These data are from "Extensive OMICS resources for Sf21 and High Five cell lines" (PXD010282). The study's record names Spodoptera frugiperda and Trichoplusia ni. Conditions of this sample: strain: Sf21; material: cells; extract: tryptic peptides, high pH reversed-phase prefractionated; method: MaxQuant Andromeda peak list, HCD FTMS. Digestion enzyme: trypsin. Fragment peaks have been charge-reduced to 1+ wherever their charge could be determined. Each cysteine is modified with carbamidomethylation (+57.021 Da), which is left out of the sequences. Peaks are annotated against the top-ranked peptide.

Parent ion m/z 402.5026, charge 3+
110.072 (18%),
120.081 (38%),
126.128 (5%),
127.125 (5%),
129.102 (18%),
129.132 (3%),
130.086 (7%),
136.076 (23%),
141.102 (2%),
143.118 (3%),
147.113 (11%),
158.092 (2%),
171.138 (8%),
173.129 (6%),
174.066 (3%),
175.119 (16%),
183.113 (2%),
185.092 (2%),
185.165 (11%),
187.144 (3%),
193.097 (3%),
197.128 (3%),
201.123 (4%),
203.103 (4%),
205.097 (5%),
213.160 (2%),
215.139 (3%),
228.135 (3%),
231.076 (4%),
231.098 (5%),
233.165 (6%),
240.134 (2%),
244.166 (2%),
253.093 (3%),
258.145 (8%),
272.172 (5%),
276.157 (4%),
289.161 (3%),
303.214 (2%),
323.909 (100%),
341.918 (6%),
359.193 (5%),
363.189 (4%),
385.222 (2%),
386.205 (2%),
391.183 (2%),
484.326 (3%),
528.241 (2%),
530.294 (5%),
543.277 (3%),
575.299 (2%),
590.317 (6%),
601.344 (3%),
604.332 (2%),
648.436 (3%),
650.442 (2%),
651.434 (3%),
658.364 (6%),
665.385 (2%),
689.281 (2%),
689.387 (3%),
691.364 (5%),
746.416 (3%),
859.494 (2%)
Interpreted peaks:
mz,ion
147.113,y1 +K
276.157,y2 +E
391.183,y3 +D
528.241,y4 +H
129.102,y1-H2O
130.086,y1-NH3
258.145,y2-H2O
110.072,immonium H
120.081,immonium F
136.076,immonium Y
Candidate sequences:
1) M(ox)YGYFHDEK, strong, 95%
Monoisotopic mass: 1204.4859 Da; Mass error: +0.0 ppm; Intensity explained: 30%; Bonds covered: 4 of 8; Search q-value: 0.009; Observed mass: 1204.486 Da; Residues the ladder does not order: M1-F5